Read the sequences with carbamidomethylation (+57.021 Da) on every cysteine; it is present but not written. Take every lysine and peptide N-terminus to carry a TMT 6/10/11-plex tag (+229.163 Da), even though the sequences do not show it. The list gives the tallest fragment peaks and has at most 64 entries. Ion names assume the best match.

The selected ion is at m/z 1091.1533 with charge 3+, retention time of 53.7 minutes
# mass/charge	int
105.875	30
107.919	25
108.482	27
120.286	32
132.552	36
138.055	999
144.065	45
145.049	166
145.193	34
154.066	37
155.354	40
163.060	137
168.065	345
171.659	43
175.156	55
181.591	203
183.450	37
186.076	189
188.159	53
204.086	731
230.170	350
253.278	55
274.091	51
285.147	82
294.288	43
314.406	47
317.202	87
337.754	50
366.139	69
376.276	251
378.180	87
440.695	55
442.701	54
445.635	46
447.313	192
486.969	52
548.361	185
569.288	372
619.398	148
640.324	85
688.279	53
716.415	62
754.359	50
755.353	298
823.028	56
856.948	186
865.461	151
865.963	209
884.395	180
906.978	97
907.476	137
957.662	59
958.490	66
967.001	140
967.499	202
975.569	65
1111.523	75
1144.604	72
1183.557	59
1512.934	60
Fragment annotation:
ox HexNAc fragment 138.06
ox HexNAc 204.09
b(3) 569.29
intact tag 230.17
ox HexNAc-2H2O 168.07
b(5) 755.35
y(1) 376.28
Y0 2+ isotope 865.96
Y1 2+ isotope 967.50
y(2) 447.31
ox HexNAc-H2O 186.08
y(3) 548.36
b(6) 884.40
Y0 2+ 865.46
y(4) 619.40
Y1 2+ 967.00
b(5) 2+ 378.18
b(1) 317.20
b(4) 640.32
b(3) 2+ 285.15
b(8) 1111.52
y(9)-NH3 1144.60
ox HexHexNAc 366.14
y(7) 975.57
y(5)-NH3 716.42
b(6) 2+ 442.70
ox HexNAc fragment 144.07
Assignment: SHDADELN[+1540.5285]ATAK isolated at M+1
Estimated probability: 0.90
Other candidates: none in contention
PTMs: an N-glycan of composition HexNAc2Hex7 on N8
Monoisotopic mass: 3269.4333 Da
Intensity explained: 72%
Cleavages seen: 9 of 11
Precursor neutral mass: 3270.438 Da (M+1 peak)

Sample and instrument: The sample was prepared from Sus scrofa domesticus. Protease used: trypsin. Acquired on Orbitrap Fusion Lumos with HCD.